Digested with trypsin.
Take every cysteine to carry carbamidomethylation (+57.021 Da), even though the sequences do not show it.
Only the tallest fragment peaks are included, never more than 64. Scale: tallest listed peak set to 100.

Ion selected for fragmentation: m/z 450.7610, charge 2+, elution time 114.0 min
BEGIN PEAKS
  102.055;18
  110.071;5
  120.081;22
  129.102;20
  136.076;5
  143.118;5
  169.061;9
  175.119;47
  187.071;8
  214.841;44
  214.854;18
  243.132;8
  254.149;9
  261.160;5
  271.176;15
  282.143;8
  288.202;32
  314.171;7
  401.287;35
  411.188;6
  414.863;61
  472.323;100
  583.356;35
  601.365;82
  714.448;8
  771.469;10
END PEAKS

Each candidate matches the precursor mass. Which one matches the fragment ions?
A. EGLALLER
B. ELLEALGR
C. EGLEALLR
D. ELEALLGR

EGLEALLR (C). How many b and y ions does each candidate match? 5 for A, 3 for B, 8 for C and 3 for D.

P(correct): 0.98
Ions assigned: y4 (472.323); y5 (601.365); y1 (175.119); y5-H2O (583.356); y3 (401.287); y2 (288.202); a1 (102.055); y2-NH3 (271.176); y7 (771.469); b2-H2O (169.061); b2 (187.071); LE internal (243.132); y6 (714.448); b3-H2O (282.143); LEA internal (314.171); b4-H2O (411.188)